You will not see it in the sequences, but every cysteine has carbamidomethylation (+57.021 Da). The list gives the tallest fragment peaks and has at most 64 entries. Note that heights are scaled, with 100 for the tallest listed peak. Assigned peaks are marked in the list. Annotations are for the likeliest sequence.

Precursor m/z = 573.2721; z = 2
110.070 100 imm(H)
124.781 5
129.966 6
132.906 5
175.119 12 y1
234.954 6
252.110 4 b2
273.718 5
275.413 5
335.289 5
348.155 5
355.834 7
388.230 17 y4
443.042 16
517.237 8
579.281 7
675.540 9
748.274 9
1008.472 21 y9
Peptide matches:
- HNLYDDVGGR (0.90)
Modifications: none
Theoretical neutral mass: 1144.5261 Da
Mass error: +3.1 ppm
Backbone bonds with an ion: 4 of 9
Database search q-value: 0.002

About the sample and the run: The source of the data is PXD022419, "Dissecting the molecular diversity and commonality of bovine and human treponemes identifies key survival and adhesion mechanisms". Recorded for this sample: material: cell pellet. For digestion, trypsin was used. Spectra were acquired on Q Exactive.